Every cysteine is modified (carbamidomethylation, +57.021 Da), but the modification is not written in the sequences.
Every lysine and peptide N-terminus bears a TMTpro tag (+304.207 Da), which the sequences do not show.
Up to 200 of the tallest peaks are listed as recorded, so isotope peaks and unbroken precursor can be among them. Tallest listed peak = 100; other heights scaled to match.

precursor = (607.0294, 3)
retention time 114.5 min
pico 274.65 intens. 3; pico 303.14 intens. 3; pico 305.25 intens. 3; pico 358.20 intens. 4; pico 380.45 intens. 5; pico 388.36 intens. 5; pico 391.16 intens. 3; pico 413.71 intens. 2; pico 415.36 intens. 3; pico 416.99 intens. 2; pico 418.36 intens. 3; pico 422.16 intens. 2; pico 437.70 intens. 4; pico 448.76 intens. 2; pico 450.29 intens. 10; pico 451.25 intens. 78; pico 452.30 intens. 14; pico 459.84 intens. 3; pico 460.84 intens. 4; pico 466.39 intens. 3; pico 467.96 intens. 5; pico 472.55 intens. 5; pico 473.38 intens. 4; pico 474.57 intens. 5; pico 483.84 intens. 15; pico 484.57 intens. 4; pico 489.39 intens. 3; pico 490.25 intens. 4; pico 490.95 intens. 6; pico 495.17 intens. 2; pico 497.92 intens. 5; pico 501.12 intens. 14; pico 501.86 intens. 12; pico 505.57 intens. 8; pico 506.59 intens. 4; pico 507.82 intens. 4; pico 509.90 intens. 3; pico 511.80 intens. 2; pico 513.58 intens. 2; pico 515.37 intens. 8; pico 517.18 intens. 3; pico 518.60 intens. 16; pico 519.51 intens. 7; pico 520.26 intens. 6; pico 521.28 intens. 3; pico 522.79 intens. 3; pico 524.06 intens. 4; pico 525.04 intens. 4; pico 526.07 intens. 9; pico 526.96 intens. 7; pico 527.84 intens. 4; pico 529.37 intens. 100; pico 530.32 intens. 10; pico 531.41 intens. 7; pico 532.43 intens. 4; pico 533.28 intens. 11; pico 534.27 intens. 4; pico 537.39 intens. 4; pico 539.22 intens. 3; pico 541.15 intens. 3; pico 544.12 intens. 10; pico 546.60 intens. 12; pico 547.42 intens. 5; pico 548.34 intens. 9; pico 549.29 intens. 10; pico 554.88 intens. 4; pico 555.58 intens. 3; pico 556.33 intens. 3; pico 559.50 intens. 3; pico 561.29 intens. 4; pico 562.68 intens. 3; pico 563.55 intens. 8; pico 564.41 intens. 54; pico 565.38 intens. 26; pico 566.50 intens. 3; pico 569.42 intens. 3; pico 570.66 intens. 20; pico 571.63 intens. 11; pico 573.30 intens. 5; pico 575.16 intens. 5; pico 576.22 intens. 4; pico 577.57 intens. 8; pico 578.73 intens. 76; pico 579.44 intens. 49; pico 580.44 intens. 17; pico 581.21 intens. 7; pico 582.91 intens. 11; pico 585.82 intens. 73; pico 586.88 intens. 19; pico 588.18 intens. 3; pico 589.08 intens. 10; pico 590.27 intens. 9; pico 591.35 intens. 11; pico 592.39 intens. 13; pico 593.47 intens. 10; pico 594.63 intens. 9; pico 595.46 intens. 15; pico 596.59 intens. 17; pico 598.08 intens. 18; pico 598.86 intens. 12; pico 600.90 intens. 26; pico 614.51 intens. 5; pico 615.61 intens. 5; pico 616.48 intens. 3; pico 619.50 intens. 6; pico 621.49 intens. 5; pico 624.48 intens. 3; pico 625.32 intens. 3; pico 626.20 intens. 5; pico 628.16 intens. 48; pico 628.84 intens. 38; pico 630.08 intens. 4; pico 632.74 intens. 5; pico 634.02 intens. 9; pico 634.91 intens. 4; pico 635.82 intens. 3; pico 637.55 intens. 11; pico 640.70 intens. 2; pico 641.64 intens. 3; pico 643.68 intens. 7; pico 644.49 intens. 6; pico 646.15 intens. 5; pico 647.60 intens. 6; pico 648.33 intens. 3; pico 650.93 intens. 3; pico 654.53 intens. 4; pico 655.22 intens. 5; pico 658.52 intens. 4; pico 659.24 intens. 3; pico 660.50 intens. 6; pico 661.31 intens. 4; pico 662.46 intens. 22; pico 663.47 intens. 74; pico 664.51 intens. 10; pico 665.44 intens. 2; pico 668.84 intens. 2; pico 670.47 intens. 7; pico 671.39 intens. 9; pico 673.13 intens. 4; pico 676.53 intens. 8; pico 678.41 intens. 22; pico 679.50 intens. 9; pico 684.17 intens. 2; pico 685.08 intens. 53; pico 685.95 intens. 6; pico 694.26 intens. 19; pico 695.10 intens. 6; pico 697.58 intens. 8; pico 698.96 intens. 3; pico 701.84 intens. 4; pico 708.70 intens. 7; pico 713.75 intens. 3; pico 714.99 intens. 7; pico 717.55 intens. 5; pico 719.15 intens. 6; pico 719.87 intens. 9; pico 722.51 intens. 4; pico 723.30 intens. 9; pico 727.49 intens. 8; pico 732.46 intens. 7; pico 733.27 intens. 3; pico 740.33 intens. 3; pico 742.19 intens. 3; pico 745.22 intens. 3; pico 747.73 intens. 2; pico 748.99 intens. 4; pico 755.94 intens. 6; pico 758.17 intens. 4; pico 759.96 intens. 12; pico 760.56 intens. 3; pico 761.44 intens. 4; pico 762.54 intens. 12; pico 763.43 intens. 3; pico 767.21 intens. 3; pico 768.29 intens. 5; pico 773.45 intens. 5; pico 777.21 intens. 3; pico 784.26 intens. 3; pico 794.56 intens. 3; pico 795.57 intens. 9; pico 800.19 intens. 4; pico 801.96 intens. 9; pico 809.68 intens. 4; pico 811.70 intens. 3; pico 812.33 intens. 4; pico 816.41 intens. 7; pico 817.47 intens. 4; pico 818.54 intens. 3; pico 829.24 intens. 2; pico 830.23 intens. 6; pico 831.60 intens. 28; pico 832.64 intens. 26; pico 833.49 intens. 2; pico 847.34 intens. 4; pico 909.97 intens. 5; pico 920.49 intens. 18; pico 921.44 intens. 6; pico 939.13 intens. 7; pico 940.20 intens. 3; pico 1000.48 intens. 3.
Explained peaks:
m/z 451.25: y1 +K
m/z 564.41: y2 +L
m/z 663.47: y3 +V
m/z 762.54: y4 +V
m/z 450.29: y5^2 +H
m/z 533.28: b2 +LD
m/z 920.49: b5 +NIC
m/z 529.37: b6^2 +H
m/z 578.73: b7^2 +V
m/z 628.16: b8^2 +V
m/z 685.08: b9^2 +L
m/z 515.37: b2-H2O
m/z 452.30: y1 M+1
m/z 534.27: b2 M+1
m/z 565.38: y2 M+1
m/z 664.51: y3 M+1
m/z 763.43: y4 M+1
m/z 921.44: b5 M+1
Proposed peptide: LDNICHVVLK (prob. 99%)
Calculated monoisotopic mass: 1818.0683 Da
Precursor mass error: -1.0 ppm
Explained intensity: 32%
Bond coverage: 6 of 9
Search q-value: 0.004
Taxon: Homo sapiens
Measured neutral mass: 1818.066 Da

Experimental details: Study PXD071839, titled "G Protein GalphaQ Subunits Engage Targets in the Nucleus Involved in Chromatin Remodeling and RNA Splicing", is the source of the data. Species of origin: Homo sapiens. Conditions of this sample: strain: HEK293A; material: cells; extract: streptavidin pulldown of biotinylated proteins; multiplexed conditions: Galphaq(Q209L)-TurboID, Galphaq(wild type)-TurboID, TurboID-CaaX control. Cleaved with trypsin. Precursors were fragmented using CID; instrument: Orbitrap Fusion. Expect fragment mass errors of up to 0.5 m/z.